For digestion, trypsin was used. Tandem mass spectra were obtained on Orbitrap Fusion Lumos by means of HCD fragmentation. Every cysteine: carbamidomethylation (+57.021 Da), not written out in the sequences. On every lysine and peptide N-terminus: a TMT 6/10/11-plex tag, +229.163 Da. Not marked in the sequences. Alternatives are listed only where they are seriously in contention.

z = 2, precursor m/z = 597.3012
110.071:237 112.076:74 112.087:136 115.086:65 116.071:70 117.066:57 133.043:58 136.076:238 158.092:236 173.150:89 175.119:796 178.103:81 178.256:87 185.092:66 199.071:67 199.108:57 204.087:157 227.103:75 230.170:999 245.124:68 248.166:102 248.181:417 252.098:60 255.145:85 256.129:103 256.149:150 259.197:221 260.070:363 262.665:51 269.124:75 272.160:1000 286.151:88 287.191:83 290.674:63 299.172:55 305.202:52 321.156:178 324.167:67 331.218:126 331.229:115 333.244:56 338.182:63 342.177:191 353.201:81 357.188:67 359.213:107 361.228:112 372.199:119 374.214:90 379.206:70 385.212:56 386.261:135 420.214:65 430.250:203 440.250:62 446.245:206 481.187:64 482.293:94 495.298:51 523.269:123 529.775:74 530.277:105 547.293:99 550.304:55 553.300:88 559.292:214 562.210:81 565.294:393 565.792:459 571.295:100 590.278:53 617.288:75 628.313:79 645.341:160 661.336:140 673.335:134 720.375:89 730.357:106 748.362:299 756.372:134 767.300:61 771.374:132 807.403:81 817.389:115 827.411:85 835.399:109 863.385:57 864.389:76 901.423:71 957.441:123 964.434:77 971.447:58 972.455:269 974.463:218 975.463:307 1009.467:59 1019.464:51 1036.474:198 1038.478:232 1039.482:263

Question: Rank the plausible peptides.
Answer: TDTNSSPSR, probability 99%

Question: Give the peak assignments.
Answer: {"immonium R-NH3": 112.087, "y1-NH3": 158.092, "y1": 175.119, "cleaved tag": 230.170, "y2-NH3": 245.124, "b1": 331.218, "y3-NH3": 342.177, "b2": 446.245, "b3": 547.293, "b4": 661.336, "a5": 720.375, "b5-H2O": 730.357, "b5": 748.362, "a6": 807.403, "b6-H2O": 817.389, "b6": 835.399, "y8": 863.385}

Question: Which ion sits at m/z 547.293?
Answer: The peak at m/z 547.293 is assigned to b3, which represents the first 3 residues (TDT), charge 1+.

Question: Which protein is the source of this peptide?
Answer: Cytoplasmic dynein 2 intermediate chain 1 (DYNC2I1, Q8WVS4, Homo sapiens), residues 452 to 460.

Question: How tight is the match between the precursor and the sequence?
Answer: From the calculated m/z, 597.3016, an error of -0.7 ppm follows.